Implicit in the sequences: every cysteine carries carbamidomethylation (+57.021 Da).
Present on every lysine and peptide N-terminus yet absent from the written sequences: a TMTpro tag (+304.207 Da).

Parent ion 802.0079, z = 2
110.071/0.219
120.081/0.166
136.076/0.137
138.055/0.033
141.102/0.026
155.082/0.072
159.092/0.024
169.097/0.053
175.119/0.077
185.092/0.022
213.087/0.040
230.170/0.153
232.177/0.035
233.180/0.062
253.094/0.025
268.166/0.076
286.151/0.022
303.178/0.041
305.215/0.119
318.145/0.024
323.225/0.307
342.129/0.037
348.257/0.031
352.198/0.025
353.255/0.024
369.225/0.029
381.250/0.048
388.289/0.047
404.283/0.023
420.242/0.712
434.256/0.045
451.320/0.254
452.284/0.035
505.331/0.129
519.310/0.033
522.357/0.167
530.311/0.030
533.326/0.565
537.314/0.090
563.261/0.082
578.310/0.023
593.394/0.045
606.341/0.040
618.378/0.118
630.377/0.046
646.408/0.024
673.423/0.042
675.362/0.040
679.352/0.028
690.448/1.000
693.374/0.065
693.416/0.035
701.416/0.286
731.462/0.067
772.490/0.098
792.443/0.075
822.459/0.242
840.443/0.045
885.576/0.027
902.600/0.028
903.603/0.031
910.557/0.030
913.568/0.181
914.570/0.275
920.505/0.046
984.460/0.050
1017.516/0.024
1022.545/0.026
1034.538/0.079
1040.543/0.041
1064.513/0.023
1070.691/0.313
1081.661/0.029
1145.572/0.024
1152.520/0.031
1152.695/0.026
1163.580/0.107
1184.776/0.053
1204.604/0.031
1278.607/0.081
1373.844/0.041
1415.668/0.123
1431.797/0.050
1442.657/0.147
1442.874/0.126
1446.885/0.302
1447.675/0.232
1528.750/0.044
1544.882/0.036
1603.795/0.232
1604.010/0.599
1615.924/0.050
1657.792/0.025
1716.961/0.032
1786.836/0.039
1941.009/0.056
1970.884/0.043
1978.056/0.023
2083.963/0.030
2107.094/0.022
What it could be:
  DIPAVLPAAK 0.99
Modified residues: only the fixed ones
Molecular formula: C62[13C]14H129N13[15N]4O19
Monoisotopic mass: 1602.0002 Da
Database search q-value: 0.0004
Source protein: Protein YIPF3 (Yipf3, Q6TUD4)
Taxon: Rattus norvegicus
Neutral mass: 1602.001 Da
Residues whose order the peaks leave open: V5-L6
Fragment assignments: y4 690.448 | b1 420.242 | b2 533.326 | y8 1070.691 | b4 701.416 | y1 451.320 | b6 913.568 | y2 522.357 | a2 505.331 | cleaved tag 305.215 | internal-PAV 268.166 | internal-IPAV 381.250 | b3 630.377 | y3 593.394 | y4-NH3 673.423 | y6 iso1 903.603 | b8 1081.661 | y6 902.600 | y6-NH3 885.576 | b9 1152.695

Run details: Sample species: Rattus norvegicus. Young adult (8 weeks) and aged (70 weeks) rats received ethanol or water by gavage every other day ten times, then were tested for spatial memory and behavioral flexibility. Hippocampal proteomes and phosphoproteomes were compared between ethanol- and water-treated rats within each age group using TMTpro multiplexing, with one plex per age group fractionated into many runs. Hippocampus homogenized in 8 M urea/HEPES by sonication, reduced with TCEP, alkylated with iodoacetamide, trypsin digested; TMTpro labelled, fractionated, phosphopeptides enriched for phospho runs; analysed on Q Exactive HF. Experimental condition: material: hippocampus; time: young adult (8 weeks old at start); tmt mix: ethanol gavage and water gavage rats; fraction: 9. Digestion was done with trypsin. Recorded on Q Exactive HF.